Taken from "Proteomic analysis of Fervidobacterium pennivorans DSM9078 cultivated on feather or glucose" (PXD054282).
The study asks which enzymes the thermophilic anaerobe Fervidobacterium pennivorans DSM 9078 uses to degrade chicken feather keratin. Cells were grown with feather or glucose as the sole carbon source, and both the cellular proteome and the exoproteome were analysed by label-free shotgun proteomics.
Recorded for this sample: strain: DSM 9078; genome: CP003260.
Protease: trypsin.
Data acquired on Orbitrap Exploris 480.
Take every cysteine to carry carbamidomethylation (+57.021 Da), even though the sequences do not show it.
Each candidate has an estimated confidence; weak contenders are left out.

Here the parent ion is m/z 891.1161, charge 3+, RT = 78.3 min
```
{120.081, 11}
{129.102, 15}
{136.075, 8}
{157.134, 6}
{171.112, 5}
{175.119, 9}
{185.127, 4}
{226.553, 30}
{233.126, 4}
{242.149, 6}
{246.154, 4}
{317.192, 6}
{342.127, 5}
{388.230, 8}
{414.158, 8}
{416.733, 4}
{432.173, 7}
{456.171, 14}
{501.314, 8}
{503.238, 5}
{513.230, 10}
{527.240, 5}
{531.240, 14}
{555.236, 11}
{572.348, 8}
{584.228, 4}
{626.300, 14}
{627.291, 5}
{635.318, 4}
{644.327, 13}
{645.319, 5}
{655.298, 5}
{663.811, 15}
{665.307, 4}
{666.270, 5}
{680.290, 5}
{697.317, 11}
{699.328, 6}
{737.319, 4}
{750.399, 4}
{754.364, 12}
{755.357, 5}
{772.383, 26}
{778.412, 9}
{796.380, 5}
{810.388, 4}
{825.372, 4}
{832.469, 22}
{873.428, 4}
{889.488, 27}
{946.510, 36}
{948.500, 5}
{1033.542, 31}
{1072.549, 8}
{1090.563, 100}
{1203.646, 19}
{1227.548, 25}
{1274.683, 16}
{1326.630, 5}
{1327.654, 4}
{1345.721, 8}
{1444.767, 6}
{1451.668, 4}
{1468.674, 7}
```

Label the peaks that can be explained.
mz,ion
175.12,y1
246.15,y2
317.19,y3
388.23,y4
501.31,y5
572.35,y6
832.47,y8
416.73,y8²⁺
889.49,y9
946.51,y10
1033.54,y11
1090.56,y12
1203.65,y13
1274.68,y14
1345.72,y15
432.17,b5
531.24,b6
644.33,b7
772.38,b8
1227.55,b12
1072.55,y12-H2O
414.16,b5-H2O
513.23,b6-H2O
755.36,b8-NH3
1451.67,b15-NH3
157.13,internal AI-CO
171.11,internal VA
185.13,internal AI
242.15,internal IQ
342.13,internal PDE
456.17,internal PDEN
136.08,immonium Y

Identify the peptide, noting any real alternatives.
SGTGEVIQPDENVAAIGSGGPYALAAAR, 0.99

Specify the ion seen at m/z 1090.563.
m/z 1090.563 is assigned as y12, that is, the last 12 residues (GSGGPYALAAAR), charge 1+.

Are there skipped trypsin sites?
No missed sites.